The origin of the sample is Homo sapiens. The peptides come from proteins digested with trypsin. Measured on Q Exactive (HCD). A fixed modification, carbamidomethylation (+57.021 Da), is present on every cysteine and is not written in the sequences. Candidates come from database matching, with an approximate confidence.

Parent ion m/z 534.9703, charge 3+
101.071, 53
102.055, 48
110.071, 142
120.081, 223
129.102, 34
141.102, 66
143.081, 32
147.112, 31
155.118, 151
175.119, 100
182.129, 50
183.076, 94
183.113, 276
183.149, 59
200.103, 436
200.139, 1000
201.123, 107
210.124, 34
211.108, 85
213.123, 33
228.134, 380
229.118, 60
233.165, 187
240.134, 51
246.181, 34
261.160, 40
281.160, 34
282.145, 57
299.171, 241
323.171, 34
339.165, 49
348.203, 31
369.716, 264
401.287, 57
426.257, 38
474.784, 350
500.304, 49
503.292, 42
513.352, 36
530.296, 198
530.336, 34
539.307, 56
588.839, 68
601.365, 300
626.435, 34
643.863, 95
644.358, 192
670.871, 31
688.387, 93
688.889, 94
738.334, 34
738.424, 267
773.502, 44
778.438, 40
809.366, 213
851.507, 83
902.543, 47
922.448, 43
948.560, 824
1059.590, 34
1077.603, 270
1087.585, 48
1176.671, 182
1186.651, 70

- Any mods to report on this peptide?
  No reportable modification.

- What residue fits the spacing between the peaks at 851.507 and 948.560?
  The residue matching the gap of 97.053 is proline (P), residue mass 97.053.

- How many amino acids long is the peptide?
  A total of 14 residues.

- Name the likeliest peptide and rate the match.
  NLAQVEPLHAEILR
Posterior probability: 0.99

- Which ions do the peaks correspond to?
    175.119 y1
  401.287 y3
  601.365 y5
  738.424 y6
  369.716 y6++
  851.507 y7
  426.257 y7++
  948.560 y8
  474.784 y8++
  1077.603 y9
  539.307 y9++
  1176.671 y10
  588.839 y10++
  688.387 y12++
  228.134 b2
  299.171 b3
  1059.590 y9-H2O
  530.296 y9-H2O++
  643.863 y11-H2O++
  644.358 y11-NH3++
  210.124 b2-H2O
  211.108 b2-NH3
  281.160 b3-H2O
  282.145 b3-NH3
  200.139 a2
  200.103 internal AQ
  201.123 internal VE-CO
  229.118 internal VE
  348.203 internal PLH
  101.071 Imm-Q
  102.055 Imm-E
  110.071 Imm-H
  688.889 y12++ isotope

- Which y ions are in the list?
  y1, y3, y5, y6, y7, y8, y9, y10 and y12.

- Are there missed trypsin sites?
  Zero missed sites.

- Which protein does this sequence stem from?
  ABC-type organic anion transporter ABCA8 (ABCA8, O94911), residues 1521 to 1534.

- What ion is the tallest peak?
  The peak at m/z 200.139 belongs to a2, i.e. the first 2 residues (NL), charge 1+, minus CO.